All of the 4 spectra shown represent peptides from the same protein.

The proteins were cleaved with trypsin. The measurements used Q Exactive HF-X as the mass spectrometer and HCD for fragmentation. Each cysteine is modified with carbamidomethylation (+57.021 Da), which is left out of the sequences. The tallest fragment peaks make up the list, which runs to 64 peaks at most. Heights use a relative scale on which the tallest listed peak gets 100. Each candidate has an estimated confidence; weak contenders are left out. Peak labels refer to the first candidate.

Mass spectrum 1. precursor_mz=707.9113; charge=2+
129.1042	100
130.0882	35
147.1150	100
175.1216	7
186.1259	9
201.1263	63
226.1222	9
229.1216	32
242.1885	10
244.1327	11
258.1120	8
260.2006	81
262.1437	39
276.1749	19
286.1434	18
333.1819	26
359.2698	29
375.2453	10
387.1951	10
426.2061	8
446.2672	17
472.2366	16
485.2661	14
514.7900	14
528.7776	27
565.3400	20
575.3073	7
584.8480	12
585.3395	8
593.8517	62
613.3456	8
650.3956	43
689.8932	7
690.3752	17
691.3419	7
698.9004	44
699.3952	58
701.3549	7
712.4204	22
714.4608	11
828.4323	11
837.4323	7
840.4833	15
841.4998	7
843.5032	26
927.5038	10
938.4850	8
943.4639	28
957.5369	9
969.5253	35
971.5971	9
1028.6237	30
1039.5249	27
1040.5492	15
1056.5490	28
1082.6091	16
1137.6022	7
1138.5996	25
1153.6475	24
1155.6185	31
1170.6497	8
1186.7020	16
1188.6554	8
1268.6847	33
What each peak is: y1 (147.1150), y2 (260.2006), y3 (359.2698), y6 (714.4608), y7 (843.5032), y8 (971.5971), y9 (1028.6237), y10 2+ (565.3400), y11 (1186.7020), y11 2+ (593.8517), y12 2+ (650.3956), b2 (229.1216), b3 (286.1434), b4 (387.1951), b7 (701.3549), b9 (943.4639), b9 2+ (472.2366), b10 (1056.5490), b10 2+ (528.7776), b11 (1155.6185), y1-H2O (129.1042), y1-NH3 (130.0882), y2-H2O (242.1885), y11-H2O 2+ (584.8480), y11-NH3 2+ (585.3395), b5-H2O (426.2061), b10-NH3 (1039.5249), b11-H2O (1137.6022), b11-NH3 (1138.5996), a2 (201.1263), p-H2O 2+ (698.9004), p-NH3 2+ (699.3952), int GK (186.1259), int EQ (258.1120)
Best candidate: DLGTGKEQNIVIK 99%
Looks chimeric with: RAGINTVQELADK [z=2] - y2 (262.1437), y3 (333.1819), y4 (446.2672), b7 (712.4204), b8 (840.4833), b9 (969.5253), b10 (1082.6091), b11 (1153.6475), b12 (1268.6847)

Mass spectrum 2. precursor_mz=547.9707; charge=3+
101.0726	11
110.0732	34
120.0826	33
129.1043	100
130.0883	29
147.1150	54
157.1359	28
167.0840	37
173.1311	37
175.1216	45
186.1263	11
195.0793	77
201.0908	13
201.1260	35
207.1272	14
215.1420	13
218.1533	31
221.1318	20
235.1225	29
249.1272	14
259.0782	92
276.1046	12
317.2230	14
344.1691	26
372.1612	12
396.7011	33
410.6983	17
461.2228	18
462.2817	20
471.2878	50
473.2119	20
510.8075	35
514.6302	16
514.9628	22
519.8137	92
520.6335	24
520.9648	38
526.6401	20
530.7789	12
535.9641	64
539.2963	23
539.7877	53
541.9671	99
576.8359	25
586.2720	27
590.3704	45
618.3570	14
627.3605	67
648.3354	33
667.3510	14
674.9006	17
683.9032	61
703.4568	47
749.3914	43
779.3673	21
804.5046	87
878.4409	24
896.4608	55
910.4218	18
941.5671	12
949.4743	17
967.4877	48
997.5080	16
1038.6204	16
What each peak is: y1 (175.1216), y5 (590.3704), y6 (703.4568), y7 (804.5046), y8 (941.5671), y8 2+ (471.2878), y9 (1038.6204), y9 2+ (519.8137), y10 2+ (576.8359), y11 2+ (627.3605), y12 2+ (683.9032), b2 (276.1046), y8-H2O 2+ (462.2817), y9-H2O 2+ (510.8075), y11-H2O 2+ (618.3570), y12-H2O 2+ (674.9006), b2-NH3 (259.0782), b3-NH3 (372.1612), b4-NH3 (473.2119), b5-H2O (586.2720), b7-H2O 2+ (410.6983), b8-H2O 2+ (461.2228), a1 (101.0726), p-CH4SO 3+ (526.6401), p-H2O 3+ (541.9671), int IS-CO (173.1311), int IS (201.1260), int PH-CO (207.1272), int IT (215.1420), int PH (235.1225), Imm-H (110.0732)
Best candidate: QM[Oxidation]ITNPHTISSIKR 99%
Looks chimeric with: KGTDTFEVAK [z=2] - y1 (147.1150), b2 (186.1263), y2 (218.1533), y3 (317.2230), b7 (779.3673), b8 (878.4409), b9 (949.4743), y9 (967.4877)

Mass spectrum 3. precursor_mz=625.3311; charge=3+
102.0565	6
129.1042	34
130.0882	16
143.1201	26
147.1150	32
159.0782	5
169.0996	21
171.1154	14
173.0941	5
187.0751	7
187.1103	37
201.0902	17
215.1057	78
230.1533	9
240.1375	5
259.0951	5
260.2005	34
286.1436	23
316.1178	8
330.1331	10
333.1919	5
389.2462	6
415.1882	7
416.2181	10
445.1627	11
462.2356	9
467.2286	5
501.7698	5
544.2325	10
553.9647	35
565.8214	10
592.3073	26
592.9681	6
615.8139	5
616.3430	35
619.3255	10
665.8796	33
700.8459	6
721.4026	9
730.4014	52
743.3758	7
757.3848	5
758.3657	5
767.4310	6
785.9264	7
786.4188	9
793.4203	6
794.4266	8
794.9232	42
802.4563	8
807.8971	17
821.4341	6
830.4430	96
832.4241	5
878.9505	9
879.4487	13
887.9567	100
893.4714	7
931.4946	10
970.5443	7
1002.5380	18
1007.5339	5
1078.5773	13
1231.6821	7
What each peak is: y1 (147.1150), y2 (260.2005), y3 (389.2462), y7 (802.4563), y8 (931.4946), y9 (1002.5380), y9 2+ (501.7698), y10 2+ (565.8214), y11 (1231.6821), y11 2+ (616.3430), y12 2+ (665.8796), y13 2+ (730.4014), y14 2+ (794.9232), y15 2+ (830.4430), y15 3+ (553.9647), y16 2+ (887.9567), y16 3+ (592.3073), b2 (215.1057), b3 (286.1436), b4 (415.1882), b5 (544.2325), b14 2+ (743.3758), b15 2+ (807.8971), y1-H2O (129.1042), y1-NH3 (130.0882), y13-H2O 2+ (721.4026), y15-H2O 2+ (821.4341), y16-H2O 2+ (878.9505), y16-NH3 2+ (879.4487), a2 (187.1103), p-H2O 3+ (619.3255), int DA-CO (159.0782), int AE-CO (173.0941), int DA (187.0751), int AE (201.0902), int TK (230.1533), int EE (259.0951), int DAE (316.1178), int AEE (330.1331), int DAEE (445.1627), Imm-E (102.0565)
Best candidate: VDAEEVTKAEAARDELK 99%

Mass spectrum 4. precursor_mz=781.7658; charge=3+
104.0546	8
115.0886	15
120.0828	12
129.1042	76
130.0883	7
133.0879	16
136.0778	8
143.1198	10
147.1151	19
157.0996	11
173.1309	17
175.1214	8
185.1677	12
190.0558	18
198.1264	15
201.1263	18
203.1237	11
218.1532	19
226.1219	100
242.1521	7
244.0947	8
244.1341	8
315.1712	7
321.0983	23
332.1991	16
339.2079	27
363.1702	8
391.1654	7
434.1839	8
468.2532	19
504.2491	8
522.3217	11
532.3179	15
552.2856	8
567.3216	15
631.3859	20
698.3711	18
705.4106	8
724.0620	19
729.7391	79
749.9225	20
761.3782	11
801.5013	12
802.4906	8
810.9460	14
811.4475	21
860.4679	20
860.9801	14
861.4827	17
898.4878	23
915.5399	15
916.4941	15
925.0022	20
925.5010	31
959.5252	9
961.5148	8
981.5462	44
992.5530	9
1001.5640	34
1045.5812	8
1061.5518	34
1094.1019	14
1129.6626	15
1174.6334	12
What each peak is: y1 (147.1151), y2 (218.1532), y3 (332.1991), y5 (532.3179), y6 (631.3859), y8 (801.5013), y9 (915.5399), y10 2+ (522.3217), y15 2+ (810.9460), y17 2+ (925.0022), y18 2+ (981.5462), y19 2+ (1045.5812), y20 2+ (1094.1019), y20 3+ (729.7391), b2 (157.0996), y1-NH3 (130.0883), y2-NH3 (201.1263), y3-NH3 (315.1712), y17-NH3 2+ (916.4941), b7-H2O (705.4106), a2 (129.1042), int PQI (339.2079), int PQIE (468.2532), int PQIEV (567.3216), Imm-F (120.0828), y15 2+ 13C (811.4475), y17 2+ 13C (925.5010)
Best candidate: GVPQIEVSFDIDKNGIVTVNAK 99%

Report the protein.
Chaperone protein DnaK (dnaK, A0A1D2KP24, Brochothrix thermosphacta).

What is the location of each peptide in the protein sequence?
QMITNPHTISSIKR (56-69), GVPQIEVSFDIDKNGIVTVNAK (438-459), DLGTGKEQNIVIK (460-472), VDAEEVTKAEAARDELK (527-543).

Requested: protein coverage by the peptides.
The sequence coverage is 66 of 612 residues, equal to 11%.